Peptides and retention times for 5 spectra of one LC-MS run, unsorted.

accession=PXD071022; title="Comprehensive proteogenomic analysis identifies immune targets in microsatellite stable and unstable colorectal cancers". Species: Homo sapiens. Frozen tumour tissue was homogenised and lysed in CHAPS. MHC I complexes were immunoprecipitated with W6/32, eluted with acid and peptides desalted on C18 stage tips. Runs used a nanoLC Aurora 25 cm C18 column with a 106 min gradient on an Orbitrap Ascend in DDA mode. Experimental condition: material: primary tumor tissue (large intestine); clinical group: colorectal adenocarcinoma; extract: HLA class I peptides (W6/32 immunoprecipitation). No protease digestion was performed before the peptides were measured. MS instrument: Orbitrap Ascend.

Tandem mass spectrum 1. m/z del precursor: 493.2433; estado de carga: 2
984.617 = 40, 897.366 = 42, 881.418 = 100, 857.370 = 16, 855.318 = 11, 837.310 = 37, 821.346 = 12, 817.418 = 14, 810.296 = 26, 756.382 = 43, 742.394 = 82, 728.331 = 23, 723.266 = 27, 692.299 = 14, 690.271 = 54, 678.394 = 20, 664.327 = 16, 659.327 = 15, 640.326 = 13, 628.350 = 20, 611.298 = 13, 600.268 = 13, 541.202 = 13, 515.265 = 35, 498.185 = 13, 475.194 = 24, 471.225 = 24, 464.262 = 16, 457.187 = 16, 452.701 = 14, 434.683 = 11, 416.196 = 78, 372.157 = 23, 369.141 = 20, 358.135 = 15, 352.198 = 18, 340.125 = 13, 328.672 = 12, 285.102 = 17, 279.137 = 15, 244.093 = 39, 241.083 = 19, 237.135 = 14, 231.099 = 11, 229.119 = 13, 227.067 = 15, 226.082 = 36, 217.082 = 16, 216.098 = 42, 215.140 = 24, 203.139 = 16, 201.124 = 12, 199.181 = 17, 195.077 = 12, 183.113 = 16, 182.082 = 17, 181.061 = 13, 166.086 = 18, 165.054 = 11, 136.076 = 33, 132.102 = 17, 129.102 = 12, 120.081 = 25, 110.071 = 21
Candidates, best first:
1. NENLVHM(ox)I - secure, 99%
Annotation: [(132.102, "y1"), (279.137, "y2"), (416.196, "y3"), (515.265, "y4"), (628.350, "y5"), (742.394, "y6"), (244.093, "b2"), (358.135, "b3"), (471.225, "b4"), (215.140, "y2-CH4SO"), (352.198, "y3-CH4SO"), (678.394, "y6-CH4SO"), (226.082, "b2-H2O"), (227.067, "b2-NH3"), (340.125, "b3-H2O"), (216.098, "a2"), (464.262, "int(NLVH)"), (110.071, "immonium H")]
Retention time: 52.2 min

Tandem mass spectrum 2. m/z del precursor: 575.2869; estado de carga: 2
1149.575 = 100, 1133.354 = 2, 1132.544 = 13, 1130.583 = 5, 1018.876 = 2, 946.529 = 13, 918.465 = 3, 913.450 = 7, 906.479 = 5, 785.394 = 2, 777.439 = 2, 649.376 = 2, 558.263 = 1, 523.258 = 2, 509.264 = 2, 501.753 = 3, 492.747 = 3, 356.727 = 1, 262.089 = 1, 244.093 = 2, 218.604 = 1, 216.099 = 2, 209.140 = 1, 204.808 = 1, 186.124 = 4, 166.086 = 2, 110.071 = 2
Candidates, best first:
1. NEEQRKQAF - secure, 99%
Annotation: [(166.086, "y1"), (649.376, "y5"), (777.439, "y6"), (906.479, "y7"), (244.093, "b2"), (785.394, "b6"), (913.450, "b7"), (492.747, "b8²⁺"), (509.264, "y8-H2O²⁺"), (216.099, "a2")]
Retention time: 18.5 min

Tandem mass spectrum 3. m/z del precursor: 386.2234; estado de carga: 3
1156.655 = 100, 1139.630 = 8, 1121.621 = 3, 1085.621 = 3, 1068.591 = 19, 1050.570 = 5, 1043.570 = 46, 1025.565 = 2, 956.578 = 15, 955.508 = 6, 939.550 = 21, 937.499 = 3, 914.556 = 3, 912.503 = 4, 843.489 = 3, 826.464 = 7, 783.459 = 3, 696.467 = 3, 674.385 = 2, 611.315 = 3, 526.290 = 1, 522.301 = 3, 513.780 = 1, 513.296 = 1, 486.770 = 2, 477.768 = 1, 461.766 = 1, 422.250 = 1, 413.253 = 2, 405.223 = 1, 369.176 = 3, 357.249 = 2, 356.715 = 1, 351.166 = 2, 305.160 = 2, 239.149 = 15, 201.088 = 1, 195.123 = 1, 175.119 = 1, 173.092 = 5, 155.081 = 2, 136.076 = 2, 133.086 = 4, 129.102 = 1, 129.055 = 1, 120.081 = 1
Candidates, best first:
1. AENERLRRL - secure, 99%
Annotation: [(357.249, "y5²⁺"), (956.578, "y7"), (1085.621, "y8"), (201.088, "b2"), (1025.565, "b8"), (696.467, "y5-NH3"), (939.550, "y7-NH3"), (1068.591, "y8-NH3"), (173.092, "a2"), (1156.655, "precursor")]
Retention time: 27.3 min

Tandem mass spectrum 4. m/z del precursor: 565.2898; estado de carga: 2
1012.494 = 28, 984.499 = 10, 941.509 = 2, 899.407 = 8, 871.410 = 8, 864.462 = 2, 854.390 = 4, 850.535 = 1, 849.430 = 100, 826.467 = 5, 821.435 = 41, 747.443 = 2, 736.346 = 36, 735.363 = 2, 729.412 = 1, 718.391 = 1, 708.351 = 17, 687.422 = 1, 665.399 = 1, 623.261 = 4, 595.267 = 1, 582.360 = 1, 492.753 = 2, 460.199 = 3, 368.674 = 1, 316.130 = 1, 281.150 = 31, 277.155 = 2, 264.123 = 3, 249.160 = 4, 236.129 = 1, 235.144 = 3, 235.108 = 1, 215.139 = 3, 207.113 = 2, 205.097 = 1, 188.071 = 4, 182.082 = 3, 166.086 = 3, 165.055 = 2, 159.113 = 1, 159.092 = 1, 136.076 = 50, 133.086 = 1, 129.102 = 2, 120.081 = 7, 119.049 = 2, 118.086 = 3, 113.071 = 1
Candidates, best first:
1. GMDRYLIYV - secure, 99%
Annotation: [(118.086, "y1"), (281.150, "y2"), (941.509, "y7"), (460.199, "b4"), (623.261, "b5"), (736.346, "b6"), (368.674, "b6²⁺"), (849.430, "b7"), (1012.494, "b8"), (595.267, "a5"), (708.351, "a6"), (821.435, "a7"), (984.499, "a8"), (249.160, "int(YL-CO)"), (277.155, "int(YL)"), (136.076, "immonium Y")]
Retention time: 98.7 min

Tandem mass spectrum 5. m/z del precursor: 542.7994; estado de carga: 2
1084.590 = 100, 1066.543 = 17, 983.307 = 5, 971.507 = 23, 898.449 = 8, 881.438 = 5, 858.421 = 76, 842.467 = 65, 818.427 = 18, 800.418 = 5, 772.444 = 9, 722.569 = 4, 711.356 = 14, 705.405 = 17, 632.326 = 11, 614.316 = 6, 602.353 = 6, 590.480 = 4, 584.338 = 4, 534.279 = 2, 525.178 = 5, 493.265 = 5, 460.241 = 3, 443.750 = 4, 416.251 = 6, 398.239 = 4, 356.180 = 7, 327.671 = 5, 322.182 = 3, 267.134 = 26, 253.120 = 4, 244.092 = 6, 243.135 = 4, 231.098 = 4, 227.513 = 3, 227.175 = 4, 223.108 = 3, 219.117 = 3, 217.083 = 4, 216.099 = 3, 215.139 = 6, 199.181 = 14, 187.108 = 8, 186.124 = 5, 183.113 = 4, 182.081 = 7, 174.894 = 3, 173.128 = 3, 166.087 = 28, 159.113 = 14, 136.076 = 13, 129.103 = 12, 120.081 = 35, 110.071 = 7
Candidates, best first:
1. LEHQVRVGF - secure, 99%
Annotation: [(166.087, "y1"), (223.108, "y2"), (705.405, "y6"), (842.467, "y7"), (971.507, "y8"), (243.135, "b2"), (215.139, "a2"), (1084.590, "precursor"), (110.071, "immonium H"), (120.081, "immonium F")]
Retention time: 51.3 min